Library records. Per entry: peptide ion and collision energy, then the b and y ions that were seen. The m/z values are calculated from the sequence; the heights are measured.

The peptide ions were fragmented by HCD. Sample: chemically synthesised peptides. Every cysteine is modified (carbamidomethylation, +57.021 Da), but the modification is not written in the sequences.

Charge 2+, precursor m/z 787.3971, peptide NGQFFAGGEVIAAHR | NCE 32
172.0717 7 b2
175.1190 11 y1
300.1302 57 b3
312.1779 11 y2
383.2150 13 y3
447.1987 19 b4
454.2521 21 y4
455.2487 3 y9^2
490.7672 1 y10^2
564.3015 3 y11^2
567.3362 17 y5
594.2671 4 b5
637.8356 6 y12^2
665.3042 3 b6
666.4045 18 y6
701.8649 1 y13^2
730.3757 2 y14^2
795.4471 8 y7
852.4686 21 y8
908.3897 1 b9
909.4901 96 y9
980.5272 100 y10
1127.5956 77 y11
1274.6641 54 y12

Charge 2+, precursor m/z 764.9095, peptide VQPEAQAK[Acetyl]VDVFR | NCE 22
228.1343 13 b2
536.2827 2 y4
635.3511 1 y5
651.3461 100 y11^2
653.3253 1 b6
715.3754 2 y12^2
805.4567 2 y6
876.4938 2 y7
993.5364 1 b9
1004.5524 2 y8
1075.5895 2 y9
1301.6848 26 y11

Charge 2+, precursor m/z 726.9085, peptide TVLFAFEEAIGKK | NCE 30
147.1128 10 y1
201.1234 100 b2
275.2078 2 y2
314.2074 50 b3
332.2292 16 y3
445.3133 9 y4
461.2758 10 b4
496.7742 11 y9^2
516.3504 9 y5
532.3130 6 b5
570.3084 28 y10^2
626.8505 66 y11^2
645.3930 15 y6
676.3846 5 y12^2
774.4356 26 y7
921.5040 70 y8
937.4666 1 b8
992.5411 93 y9
1008.5037 1 b9
1121.5878 2 b10
1139.6095 84 y10
1252.6936 58 y11

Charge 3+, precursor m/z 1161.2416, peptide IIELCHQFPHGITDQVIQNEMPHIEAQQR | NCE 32
175.1190 11 y1
227.1754 14 b2
303.1775 5 y2
356.2180 16 b3
431.2361 5 y3
441.2330 14 y7^2
469.3021 8 b4
489.7594 16 y8^2
502.2732 16 y4
555.2797 8 y9^2
629.3327 5 b5
631.3158 30 y5
666.8295 8 b11^2
723.3715 5 b12^2
744.3999 19 y6
766.3916 11 b6
797.3937 3 y13^2
831.4089 14 b14^2
881.4588 16 y7
894.4502 22 b7
895.4382 43 b15^2
944.9724 24 b16^2
978.5115 100 y8
1001.5144 14 b17^2
1041.5186 30 b8
1065.5437 11 b18^2
1104.0474 5 y19^2
1109.5520 27 y9
1122.5652 5 b19^2
1187.0864 14 b20^2
1221.1031 24 y21^2
1238.5946 11 y10
1252.6067 5 b21^2
1275.6302 8 b10
1294.6373 8 y22^2
1332.6517 5 b11
1352.6376 22 y11
1427.1960 5 y24^2
1445.7358 8 b12
1480.6962 16 y12
1490.7258 5 b25^2
1593.7802 11 y13
1661.8104 5 b14

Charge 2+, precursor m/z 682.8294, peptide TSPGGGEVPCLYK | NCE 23
189.0870 2 b2
588.7896 100 y11^2
632.3055 3 y12^2
680.3436 6 y5
685.3151 1 b8
779.4120 2 y6
1022.4976 2 y9
1079.5190 2 y10
1176.5718 3 y11